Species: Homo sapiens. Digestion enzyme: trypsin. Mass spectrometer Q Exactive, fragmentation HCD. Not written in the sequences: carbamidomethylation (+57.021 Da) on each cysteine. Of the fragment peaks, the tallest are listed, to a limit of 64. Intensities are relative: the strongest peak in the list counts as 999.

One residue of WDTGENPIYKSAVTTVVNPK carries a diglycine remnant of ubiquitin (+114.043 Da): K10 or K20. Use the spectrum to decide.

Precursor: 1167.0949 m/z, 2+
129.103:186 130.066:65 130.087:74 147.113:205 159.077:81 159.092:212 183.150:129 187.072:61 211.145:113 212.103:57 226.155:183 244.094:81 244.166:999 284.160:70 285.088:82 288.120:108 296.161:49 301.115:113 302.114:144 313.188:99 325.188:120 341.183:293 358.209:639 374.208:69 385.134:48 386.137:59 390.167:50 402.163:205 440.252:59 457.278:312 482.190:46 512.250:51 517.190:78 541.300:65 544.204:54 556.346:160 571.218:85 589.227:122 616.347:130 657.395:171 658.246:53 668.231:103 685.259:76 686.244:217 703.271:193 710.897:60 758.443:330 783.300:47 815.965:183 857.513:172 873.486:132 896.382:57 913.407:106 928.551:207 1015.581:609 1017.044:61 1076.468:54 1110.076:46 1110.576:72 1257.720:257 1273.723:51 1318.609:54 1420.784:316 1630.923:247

The observation of y(2) at 244.166, y(4) at 457.278 and y(10) at 1015.581 is consistent with K10 and inconsistent with K20. The site is K10, and the peptide is written WDTGENPIYK(gg)SAVTTVVNPK.

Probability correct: 99%
Marked peaks: 147.11 y(1), 244.17 y(2), 358.21 y(3), 457.28 y(4), 556.35 y(5), 657.40 y(6), 758.44 y(7), 857.51 y(8), 928.55 y(9), 1015.58 y(10), 1257.72 y(11), 1420.78 y(12), 710.90 y(12) 2+, 1630.92 y(14), 815.97 y(14) 2+, 302.11 b(2), 589.23 b(5), 703.27 b(6), 913.41 b(8), 1076.47 b(9), 1318.61 b(10), 129.10 y(1)-H2O, 130.09 y(1)-NH3, 226.16 y(2)-H2O, 341.18 y(3)-NH3, 440.25 y(4)-NH3, 571.22 b(5)-H2O, 685.26 b(6)-H2O, 686.24 b(6)-NH3, 783.30 b(7)-NH3, 896.38 b(8)-NH3, 159.08 internal TG, 183.15 internal PI-CO, 187.07 internal GE, 211.15 internal PI, 212.10 internal NP, 244.09 internal EN, 288.12 internal TGE, 301.12 internal GEN, 313.19 internal VVN, 325.19 internal NPI, 374.21 internal PIY, 402.16 internal TGEN, 616.35 internal PIYK(gg), 159.09 imm(W)